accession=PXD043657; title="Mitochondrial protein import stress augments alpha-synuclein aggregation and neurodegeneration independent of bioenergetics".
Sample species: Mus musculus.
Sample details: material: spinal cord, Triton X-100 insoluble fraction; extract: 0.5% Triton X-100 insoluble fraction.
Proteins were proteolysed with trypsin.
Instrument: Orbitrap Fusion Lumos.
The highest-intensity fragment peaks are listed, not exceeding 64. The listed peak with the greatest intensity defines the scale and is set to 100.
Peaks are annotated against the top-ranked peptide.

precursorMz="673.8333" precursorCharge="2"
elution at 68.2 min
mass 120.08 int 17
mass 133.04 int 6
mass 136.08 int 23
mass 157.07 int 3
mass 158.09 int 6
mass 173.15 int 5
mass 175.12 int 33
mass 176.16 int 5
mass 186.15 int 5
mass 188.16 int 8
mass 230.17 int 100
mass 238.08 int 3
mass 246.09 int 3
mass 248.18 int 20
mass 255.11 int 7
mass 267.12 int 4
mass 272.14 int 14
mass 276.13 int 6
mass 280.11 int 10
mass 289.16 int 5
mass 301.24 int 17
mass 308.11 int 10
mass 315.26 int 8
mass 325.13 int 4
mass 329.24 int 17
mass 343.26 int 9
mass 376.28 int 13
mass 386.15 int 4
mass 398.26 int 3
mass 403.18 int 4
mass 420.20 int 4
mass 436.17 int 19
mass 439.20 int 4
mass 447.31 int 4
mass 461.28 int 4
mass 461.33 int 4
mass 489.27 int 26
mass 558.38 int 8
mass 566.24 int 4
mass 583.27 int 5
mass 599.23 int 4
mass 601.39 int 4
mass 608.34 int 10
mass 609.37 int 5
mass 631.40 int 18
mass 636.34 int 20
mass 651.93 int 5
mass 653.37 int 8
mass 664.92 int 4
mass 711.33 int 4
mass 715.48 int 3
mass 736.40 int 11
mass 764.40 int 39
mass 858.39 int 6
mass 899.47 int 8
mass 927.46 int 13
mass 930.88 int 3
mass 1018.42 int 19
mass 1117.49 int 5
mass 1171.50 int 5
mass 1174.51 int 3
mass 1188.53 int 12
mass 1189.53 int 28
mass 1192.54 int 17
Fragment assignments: 175.12 y1 | 289.16 y2 | 420.20 y3 | 583.27 y4 | 711.33 y5 | 858.39 y6 | 1018.42 y7 | 329.24 b1 | 489.27 b2 | 636.34 b3 | 764.40 b4 | 927.46 b5 | 158.09 y1-17 | 272.14 y2-17 | 403.18 y3-17 | 566.24 y4-17 | 301.24 a1 | 461.28 a2 | 608.34 a3 | 736.40 a4 | 899.47 a5 | 246.09 internal MN | 276.13 internal FQ | 280.11 internal C(+57.02)F-28 | 308.11 internal C(+57.02)F | 436.17 internal C(+57.02)FQ | 439.20 internal FQY | 599.23 internal C(+57.02)FQY | 120.08 imm F | 133.04 imm C(cam) | 136.08 imm Y | 230.17 intact tag
Likeliest peptide: (+229.16)-VC(+57.02)FQYMNR
Estimated probability: 0.99
PTMs: a TMT 6/10/11-plex tag on the N-terminus and carbamidomethylation on C2; Formula: C56[13C]4H92N15[15N]O15S2; Monoisotopic mass: 1345.6474 Da; Precursor error: +3.4 ppm; Cleavages seen: 7 of 7; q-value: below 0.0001; Organism: Mus musculus; Residues the ladder does not order: none